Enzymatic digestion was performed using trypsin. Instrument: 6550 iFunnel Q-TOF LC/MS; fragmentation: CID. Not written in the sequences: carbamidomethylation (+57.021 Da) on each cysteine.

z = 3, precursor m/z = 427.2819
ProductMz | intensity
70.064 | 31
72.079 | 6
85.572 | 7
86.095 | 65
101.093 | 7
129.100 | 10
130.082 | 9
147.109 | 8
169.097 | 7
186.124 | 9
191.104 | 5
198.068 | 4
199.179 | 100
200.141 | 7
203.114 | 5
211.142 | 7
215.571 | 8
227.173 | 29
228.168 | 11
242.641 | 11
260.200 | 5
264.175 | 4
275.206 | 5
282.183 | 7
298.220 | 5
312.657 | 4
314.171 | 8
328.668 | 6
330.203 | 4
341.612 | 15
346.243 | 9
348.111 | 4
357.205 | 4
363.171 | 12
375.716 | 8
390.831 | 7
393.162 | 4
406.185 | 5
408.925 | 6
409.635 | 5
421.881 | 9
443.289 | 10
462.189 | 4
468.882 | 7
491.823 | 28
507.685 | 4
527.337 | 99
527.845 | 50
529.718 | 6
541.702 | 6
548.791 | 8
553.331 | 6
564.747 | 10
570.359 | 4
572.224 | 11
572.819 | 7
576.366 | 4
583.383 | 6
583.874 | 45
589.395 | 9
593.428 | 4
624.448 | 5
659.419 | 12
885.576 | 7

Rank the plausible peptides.
#1 LIAPILAELAKK | 0.99

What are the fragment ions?
147.109 (y1) | 275.206 (y2) | 346.243 (y3) | 659.419 (y6) | 330.203 (y6++) | 885.576 (y8) | 443.289 (y8++) | 491.823 (y9++) | 527.337 (y10++) | 583.874 (y11++) | 227.173 (b2) | 129.100 (y1-H2O) | 570.359 (y5-H2O) | 199.179 (a2) | 169.097 (internal AP) | 211.142 (internal PI) | 314.171 (internal LAE) | 70.064 (P immonium) | 86.095 (L/I immonium)

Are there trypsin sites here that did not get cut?
It contains 1, located after K11.

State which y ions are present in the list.
y1, y2, y3, y6, y8, y9, y10 and y11.

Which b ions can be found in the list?
b2.

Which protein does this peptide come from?
Thioredoxin H-type 1 (L484_021898, W9S3Z3, Morus notabilis), residues 103 to 114.